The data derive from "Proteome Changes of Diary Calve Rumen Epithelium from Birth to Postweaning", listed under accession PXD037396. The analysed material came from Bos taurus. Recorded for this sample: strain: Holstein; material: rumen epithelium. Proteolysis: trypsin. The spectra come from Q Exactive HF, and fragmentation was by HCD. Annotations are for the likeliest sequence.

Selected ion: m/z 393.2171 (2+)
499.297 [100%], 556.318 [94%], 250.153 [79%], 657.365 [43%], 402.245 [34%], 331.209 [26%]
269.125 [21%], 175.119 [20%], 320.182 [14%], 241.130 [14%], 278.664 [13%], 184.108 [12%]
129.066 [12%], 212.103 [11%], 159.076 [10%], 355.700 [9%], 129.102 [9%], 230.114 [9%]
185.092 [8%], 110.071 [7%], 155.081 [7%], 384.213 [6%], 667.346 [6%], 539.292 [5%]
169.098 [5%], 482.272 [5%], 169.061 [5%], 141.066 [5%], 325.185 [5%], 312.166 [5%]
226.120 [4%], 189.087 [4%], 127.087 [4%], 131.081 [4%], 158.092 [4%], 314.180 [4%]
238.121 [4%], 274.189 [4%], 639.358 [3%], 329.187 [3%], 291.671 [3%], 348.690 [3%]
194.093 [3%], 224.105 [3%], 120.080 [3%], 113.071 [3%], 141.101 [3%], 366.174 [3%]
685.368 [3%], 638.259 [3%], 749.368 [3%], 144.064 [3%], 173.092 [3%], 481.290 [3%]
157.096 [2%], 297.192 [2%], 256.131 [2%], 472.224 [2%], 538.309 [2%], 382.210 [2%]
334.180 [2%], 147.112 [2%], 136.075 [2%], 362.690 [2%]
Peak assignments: 175.119 y1, 274.189 y2, 331.209 y3, 402.245 y4, 499.297 y5, 250.153 y5(2+), 556.318 y6, 278.664 y6(2+), 657.365 y7, 329.187 y7(2+), 129.066 b2, 230.114 b3, 158.092 y1-NH3, 314.180 y3-NH3, 482.272 y5-NH3, 539.292 y6-NH3, 639.358 y7-H2O, 320.182 y7-H2O(2+), 355.700 y8-H2O(2+), 212.103 b3-H2O, 269.125 b4-H2O, 366.174 b5-H2O, 384.213 precursor-H2O(2+), 127.087 internal GP-CO, 129.102 internal GV-CO, 131.081 internal TG-CO, 141.066 internal TG-H2O, 141.101 internal PA-CO, 155.081 internal GP, 157.096 internal GV, 159.076 internal TG, 169.098 internal PA, 173.092 internal AT, 226.120 internal GPA, 238.121 internal TGP-H2O, 256.131 internal TGP, 325.185 internal PAGV
Putative peptide: GATGPAGVR [0.99]
PTMs: none | Formula: C32H56N12O11 | Monoisotopic mass: 784.4192 Da | Mass error: +0.6 ppm | Backbone bonds with an ion: 7 of 8 | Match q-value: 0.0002 | Protein match: Collagen alpha-2(I) chain (COL1A2, P02465) | Neutral mass: 784.420 Da